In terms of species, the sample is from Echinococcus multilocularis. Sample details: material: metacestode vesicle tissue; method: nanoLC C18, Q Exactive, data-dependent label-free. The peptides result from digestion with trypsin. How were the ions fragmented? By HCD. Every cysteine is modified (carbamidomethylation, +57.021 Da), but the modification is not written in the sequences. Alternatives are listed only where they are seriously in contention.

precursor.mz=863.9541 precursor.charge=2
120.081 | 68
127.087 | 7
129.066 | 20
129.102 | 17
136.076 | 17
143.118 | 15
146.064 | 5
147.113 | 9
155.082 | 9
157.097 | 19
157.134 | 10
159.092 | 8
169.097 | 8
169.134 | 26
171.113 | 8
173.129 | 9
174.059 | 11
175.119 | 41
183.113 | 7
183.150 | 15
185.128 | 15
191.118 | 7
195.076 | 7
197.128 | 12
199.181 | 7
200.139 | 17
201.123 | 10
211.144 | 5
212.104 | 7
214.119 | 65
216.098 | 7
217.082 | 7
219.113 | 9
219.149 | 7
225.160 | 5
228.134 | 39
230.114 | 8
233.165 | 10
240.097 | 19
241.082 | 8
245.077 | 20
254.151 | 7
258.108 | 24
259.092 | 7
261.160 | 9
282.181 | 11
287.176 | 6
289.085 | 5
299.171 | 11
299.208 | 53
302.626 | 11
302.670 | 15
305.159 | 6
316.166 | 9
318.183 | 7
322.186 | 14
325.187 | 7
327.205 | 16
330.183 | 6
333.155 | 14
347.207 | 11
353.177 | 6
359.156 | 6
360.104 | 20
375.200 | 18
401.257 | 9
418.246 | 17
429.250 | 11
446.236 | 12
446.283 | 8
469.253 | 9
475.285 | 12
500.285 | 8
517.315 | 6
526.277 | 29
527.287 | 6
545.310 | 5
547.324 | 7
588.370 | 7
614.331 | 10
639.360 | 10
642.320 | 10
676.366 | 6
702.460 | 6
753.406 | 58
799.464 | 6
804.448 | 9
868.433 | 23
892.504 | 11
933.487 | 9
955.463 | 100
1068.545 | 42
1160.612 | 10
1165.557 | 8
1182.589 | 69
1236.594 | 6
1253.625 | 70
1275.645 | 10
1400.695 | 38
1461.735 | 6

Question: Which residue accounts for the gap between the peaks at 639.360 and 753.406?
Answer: With a residue mass of 114.043, asparagine (N) matches the gap of 114.046.

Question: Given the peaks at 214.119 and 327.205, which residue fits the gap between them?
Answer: Subtraction gives 113.086, which matches the residue mass of leucine or isoleucine (L/I) (113.084).

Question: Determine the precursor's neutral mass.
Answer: It comes to 1725.894 Da, via (m/z − 1.00728) × 2.

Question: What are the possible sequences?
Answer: VGGLFANLSDNLGFFR (probable)

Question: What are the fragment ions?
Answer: immonium F = 120.08 | a2 = 129.10 | internal GL-CO = 143.12 | b2 = 157.10 | internal GL = 171.11 | internal LS-CO = 173.13 | y1 = 175.12 | internal LS-H2O = 183.11 | internal FA-CO = 191.12 | internal NL-CO = 200.14 | internal LS = 201.12 | b3 = 214.12 | internal FA = 219.11 | internal NL = 228.13 | internal LF-CO = 233.17 | internal LF = 261.16 | internal ANL = 299.17 | a4 = 299.21 | y2-NH3 = 305.16 | internal GLF = 318.18 | y2 = 322.19 | b4 = 327.21 | internal FAN = 333.16 | internal GGLF = 375.20 | internal LFAN = 446.24 | y3 = 469.25 | a6 = 517.32 | y4 = 526.28 | b6 = 545.31 | y5 = 639.36 | b7-NH3 = 642.32 | y6 = 753.41 | y7 = 868.43 | y8 = 955.46 | y9 = 1068.55 | y10-NH3 = 1165.56 | y10 = 1182.59 | y11-NH3 = 1236.59 | y11 = 1253.63 | y12 = 1400.70

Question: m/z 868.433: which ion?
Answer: The annotation at m/z 868.433 is y7, which stands for the last 7 residues (DNLGFFR), charge 1+.

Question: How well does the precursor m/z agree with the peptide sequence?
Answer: The theoretical value, m/z 863.9492, yields a relative error of +5.7 ppm.

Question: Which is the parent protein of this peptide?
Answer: GDP-L-fucose synthase (EmuJ_000476900, A0A068Y5G1), residues 88 to 103.